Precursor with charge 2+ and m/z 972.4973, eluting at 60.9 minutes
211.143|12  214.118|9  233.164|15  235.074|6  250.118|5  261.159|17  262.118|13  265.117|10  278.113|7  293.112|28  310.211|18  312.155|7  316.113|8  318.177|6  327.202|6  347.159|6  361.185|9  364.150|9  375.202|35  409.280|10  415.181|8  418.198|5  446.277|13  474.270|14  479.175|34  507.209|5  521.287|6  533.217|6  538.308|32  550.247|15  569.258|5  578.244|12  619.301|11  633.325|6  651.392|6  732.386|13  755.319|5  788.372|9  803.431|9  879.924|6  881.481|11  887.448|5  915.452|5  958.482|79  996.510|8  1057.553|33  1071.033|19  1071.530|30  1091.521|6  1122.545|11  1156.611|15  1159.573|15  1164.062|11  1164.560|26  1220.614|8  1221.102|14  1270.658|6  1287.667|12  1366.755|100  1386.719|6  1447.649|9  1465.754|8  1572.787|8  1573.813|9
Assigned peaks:
  619.301 y6
  732.386 y7
  958.482 y9
  1057.553 y10
  1156.611 y11
  1366.755 y13
  293.112 b2
  364.150 b3
  479.175 b4
  578.244 b5
  788.372 b7
  887.448 b8
  265.117 a2
  550.247 a5
  310.211 internal VPL
  312.155 internal DVP
  316.113 internal EAD
  409.280 internal VPLV
  415.181 internal EADV
Ranking:
- YEADVPLVVPEINGAETK [0.90]
Modifications: none; Molecular formula: C87H138N20O30; Precursor mass error: -4.5 ppm; Explained intensity: 46%; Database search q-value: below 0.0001; Species: Phaeodactylum tricornutum; Neutral mass: 1942.980 Da; Order not fixed by the main ion series: Y1-E2, P6-L7, P10-E11, N13-K18

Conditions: The sample comes from Phaeodactylum tricornutum. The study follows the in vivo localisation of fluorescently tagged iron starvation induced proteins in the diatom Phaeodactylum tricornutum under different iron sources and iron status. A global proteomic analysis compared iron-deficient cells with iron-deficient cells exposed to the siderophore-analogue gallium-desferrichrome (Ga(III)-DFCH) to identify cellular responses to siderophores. Experimental condition: material: cells. For digestion, trypsin was used. The mass spectrometer used for acquisition was Q Exactive Plus.